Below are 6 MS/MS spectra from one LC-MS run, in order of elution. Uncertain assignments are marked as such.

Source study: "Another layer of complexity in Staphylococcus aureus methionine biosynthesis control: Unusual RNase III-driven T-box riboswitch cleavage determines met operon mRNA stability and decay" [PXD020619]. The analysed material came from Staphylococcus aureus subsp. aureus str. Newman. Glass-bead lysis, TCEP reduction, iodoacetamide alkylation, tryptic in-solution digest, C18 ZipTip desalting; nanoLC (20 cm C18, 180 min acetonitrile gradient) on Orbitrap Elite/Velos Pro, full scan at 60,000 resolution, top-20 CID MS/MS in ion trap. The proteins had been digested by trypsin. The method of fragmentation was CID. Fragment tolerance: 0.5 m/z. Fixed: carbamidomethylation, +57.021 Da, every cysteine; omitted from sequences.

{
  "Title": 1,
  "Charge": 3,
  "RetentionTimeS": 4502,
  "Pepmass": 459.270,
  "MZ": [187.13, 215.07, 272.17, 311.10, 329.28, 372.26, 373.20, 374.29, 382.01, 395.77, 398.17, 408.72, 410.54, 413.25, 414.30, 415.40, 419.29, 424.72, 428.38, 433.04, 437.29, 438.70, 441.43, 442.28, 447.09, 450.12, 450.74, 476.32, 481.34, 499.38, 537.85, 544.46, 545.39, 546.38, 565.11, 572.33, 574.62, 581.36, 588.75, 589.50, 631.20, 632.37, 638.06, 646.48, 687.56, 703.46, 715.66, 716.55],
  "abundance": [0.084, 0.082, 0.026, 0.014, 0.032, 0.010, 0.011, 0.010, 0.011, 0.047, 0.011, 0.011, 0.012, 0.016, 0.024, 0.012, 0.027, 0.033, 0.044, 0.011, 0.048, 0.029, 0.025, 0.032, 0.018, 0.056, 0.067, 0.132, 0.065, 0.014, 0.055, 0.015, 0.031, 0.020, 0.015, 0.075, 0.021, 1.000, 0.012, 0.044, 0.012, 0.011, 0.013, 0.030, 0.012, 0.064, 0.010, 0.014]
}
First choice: TLSILVAHDLQR(+10)
Confidence: 0.65
Neutral mass: 1374.788 Da
Fragment assignments: 187.13 (a2); 215.07 (b2); 424.72 (y7 2+); 481.34 (y8 2+); 537.85 (y9 2+); 581.36 (y10 2+)

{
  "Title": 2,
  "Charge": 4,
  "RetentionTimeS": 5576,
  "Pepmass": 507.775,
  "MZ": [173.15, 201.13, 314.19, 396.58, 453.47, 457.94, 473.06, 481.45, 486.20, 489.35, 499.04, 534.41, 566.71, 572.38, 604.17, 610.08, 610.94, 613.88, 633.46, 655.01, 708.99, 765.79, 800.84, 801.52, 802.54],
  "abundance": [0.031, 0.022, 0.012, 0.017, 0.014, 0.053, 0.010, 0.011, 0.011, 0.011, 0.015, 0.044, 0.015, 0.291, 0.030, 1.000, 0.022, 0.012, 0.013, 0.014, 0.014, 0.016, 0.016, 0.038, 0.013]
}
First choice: SLINAINDER(+10)EHLSQIR(+10)
Confidence: 0.99
Modified residues: a heavy SILAC label on R10 and a heavy SILAC label on R17 | Theoretical neutral mass: 2027.0663 Da | Explained intensity: 80% | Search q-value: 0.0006 | Neutral mass: 2027.071 Da
Fragment assignments: 173.15 (a2); 201.13 (b2); 534.41 (y13 3+); 572.38 (y14 3+); 610.08 (y15 3+)

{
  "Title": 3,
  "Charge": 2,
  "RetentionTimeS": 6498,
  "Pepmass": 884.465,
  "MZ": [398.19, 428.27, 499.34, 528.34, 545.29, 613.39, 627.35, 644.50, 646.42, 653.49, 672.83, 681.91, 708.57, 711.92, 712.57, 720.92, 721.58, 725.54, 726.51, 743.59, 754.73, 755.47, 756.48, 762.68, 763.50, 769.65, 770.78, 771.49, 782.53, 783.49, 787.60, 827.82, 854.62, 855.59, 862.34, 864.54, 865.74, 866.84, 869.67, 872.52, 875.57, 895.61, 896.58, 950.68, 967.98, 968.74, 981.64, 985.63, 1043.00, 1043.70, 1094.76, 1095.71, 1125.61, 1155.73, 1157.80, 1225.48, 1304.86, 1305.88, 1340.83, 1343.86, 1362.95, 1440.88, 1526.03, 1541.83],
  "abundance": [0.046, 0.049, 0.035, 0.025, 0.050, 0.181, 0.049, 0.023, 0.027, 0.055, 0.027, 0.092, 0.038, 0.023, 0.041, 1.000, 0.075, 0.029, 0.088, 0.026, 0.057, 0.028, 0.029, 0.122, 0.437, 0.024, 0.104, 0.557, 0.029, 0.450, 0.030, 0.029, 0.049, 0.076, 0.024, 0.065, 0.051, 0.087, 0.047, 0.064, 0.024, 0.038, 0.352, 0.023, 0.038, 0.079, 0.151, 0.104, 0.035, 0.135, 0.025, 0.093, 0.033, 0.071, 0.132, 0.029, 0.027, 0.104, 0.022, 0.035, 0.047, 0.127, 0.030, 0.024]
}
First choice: IEYGPLNVVGLNAGEGR(+10)
Confidence: 0.99
Modified residues: a heavy SILAC label on R17 | Theoretical neutral mass: 1766.9191 Da | Explained intensity: 37% | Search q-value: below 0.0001 | Neutral mass: 1766.915 Da
Fragment assignments: 428.27 (y4); 499.34 (y5); 613.39 (y6); 653.49 (y13 2+); 681.91 (y14 2+); 726.51 (y7); 763.50 (y15 2+); 783.49 (y8); 787.60 (b7); 864.54 (y9-H2O); 869.67 (b8-NH3); 875.57 (precursor-H2O 2+); 968.74 (b9-NH3); 981.64 (y10); 985.63 (b9); 1095.71 (y11); 1155.73 (b11); 1305.88 (y13); 1340.83 (b13); 1362.95 (y14); 1526.03 (y15)

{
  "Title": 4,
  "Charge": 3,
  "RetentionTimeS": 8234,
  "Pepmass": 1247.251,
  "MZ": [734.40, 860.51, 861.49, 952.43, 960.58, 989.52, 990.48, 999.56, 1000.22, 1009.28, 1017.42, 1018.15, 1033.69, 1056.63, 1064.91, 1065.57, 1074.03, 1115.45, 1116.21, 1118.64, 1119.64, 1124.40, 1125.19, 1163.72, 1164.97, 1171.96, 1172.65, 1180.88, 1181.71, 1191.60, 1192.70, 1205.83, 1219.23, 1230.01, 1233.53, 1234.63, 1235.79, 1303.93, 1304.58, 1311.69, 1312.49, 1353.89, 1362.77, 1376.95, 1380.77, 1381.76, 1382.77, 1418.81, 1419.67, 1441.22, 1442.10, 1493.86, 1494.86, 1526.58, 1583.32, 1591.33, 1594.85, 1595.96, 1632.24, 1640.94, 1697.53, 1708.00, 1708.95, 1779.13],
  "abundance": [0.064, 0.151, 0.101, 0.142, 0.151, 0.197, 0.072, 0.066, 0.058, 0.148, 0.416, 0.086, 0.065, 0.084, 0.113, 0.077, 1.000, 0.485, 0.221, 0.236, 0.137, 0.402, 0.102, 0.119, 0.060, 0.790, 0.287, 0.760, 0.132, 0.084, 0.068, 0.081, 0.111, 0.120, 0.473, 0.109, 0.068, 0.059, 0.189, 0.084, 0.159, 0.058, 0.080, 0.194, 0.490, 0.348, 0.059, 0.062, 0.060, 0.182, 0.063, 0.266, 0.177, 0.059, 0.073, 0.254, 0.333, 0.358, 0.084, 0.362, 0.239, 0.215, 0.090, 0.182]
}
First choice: TEHNHDSQLEINNEEELLTLFDEEGNEVLYR(+10)
Confidence: 0.90
Modified residues: a heavy SILAC label on R31 | Theoretical neutral mass: 3738.7161 Da | Explained intensity: 50% | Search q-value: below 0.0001 | Neutral mass: 3738.731 Da
Fragment assignments: 734.40 (b6); 860.51 (y7); 861.49 (y7 isotope); 960.58 (b16 2+); 989.52 (y8); 990.48 (y8 isotope); 1017.42 (b17 2+); 1018.15 (b26 3+); 1118.64 (y9); 1119.64 (y9 isotope); 1124.40 (b19 2+); 1180.88 (b20 2+); 1191.60 (b10); 1192.70 (b10 isotope); 1233.53 (y10); 1234.63 (y10 isotope); 1304.58 (b11); 1311.69 (b22 2+); 1362.77 (y11-H2O); 1380.77 (y11); 1381.76 (y11 isotope); 1418.81 (b12); 1419.67 (b12 isotope); 1493.86 (y12); 1494.86 (y12 isotope); 1526.58 (b26 2+); 1594.85 (y13); 1595.96 (y13 isotope); 1708.00 (y14); 1708.95 (y14 isotope)

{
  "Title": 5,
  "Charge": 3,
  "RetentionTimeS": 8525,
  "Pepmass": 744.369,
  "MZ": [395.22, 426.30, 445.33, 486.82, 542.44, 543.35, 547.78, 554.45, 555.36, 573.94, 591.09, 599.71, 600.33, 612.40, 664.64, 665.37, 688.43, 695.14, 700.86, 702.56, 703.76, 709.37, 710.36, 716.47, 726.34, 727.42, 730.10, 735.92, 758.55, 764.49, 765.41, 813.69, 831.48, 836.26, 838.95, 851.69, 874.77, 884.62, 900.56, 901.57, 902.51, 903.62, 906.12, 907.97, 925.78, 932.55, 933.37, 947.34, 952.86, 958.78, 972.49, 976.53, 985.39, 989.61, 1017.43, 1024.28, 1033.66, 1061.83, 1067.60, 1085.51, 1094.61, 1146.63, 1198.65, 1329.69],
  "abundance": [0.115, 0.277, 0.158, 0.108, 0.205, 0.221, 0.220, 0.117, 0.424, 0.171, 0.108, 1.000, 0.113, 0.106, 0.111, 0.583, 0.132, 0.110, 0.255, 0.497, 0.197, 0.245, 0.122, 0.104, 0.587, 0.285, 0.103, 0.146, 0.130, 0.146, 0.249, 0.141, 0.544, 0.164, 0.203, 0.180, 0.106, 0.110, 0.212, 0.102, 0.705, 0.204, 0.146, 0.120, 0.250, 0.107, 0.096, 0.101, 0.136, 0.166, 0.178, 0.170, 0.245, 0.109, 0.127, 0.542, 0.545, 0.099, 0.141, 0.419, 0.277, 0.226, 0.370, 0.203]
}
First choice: NPDTDAISSAIIMAEFEQLR(+10)
Confidence: 0.99
Modified residues: a heavy SILAC label on R20 | Theoretical neutral mass: 2230.0815 Da | Explained intensity: 56% | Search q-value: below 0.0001 | Neutral mass: 2230.085 Da
Fragment assignments: 426.30 (y3); 486.82 (b10 2+); 543.35 (b5 or b11 2+); 555.36 (y4); 573.94 (y9 2+); 591.09 (b12-H2O 2+); 599.71 (b12 2+); 665.37 (b13 2+); 700.86 (b14 2+); 702.56 (y5); 709.37 (b7-H2O or y12 2+); 765.41 (b15 2+); 831.48 (y6); 838.95 (b16 2+); 902.51 (y7); 972.49 (b10); 1024.28 (b19 2+); 1033.66 (y8); 1067.60 (b11-H2O); 1085.51 (b11); 1146.63 (y9); 1198.65 (b12); 1329.69 (b13)

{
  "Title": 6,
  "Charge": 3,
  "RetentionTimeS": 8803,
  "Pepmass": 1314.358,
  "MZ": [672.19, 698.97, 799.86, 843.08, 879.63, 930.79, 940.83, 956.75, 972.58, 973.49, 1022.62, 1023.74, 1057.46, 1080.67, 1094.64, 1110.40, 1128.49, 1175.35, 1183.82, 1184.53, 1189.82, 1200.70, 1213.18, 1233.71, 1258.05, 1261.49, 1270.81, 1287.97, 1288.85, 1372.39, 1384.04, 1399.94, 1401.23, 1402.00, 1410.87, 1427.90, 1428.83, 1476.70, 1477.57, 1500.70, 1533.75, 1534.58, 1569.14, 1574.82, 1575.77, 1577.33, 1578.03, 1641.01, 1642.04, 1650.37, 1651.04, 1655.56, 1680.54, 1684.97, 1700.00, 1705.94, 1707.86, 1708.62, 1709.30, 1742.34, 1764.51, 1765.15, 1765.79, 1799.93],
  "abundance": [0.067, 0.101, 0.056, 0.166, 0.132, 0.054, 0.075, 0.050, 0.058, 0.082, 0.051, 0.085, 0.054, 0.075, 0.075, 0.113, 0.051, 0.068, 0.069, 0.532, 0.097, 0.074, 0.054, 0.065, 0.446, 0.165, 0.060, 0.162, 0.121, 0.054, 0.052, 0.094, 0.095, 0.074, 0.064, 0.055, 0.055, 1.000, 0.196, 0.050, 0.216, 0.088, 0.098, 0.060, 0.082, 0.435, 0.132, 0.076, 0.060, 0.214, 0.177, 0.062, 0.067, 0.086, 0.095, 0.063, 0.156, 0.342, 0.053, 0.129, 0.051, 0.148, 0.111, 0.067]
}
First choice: GADVAIDFSNPNLLFPLLDEDFHLPLVVATTGEK(+8)EK(+8)
Confidence: 0.90
Modified residues: a heavy SILAC label on K34 and a heavy SILAC label on K36 | Theoretical neutral mass: 3940.0481 Da | Explained intensity: 56% | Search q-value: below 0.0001 | Neutral mass: 3940.052 Da
Fragment assignments: 843.08 (y15 2+); 879.63 (y8); 940.83 (b18-H2O 2+); 972.58 (b10-H2O); 973.49 (b10-NH3); 1175.35 (y21-H2O 2+); 1184.53 (y21 2+); 1200.70 (y32 3+); 1233.71 (y33 3+); 1258.05 (y22 2+); 1270.81 (y12-NH3); 1287.97 (y12); 1288.85 (y12 isotope); 1384.04 (y13-NH3); 1399.94 (a14); 1401.23 (y13); 1410.87 (b14-NH3); 1476.70 (y26 2+); 1533.75 (y27 2+); 1574.82 (b15); 1577.33 (y28 2+); 1650.37 (y29 2+); 1684.97 (y15); 1707.86 (y30 2+); 1764.51 (y31 2+)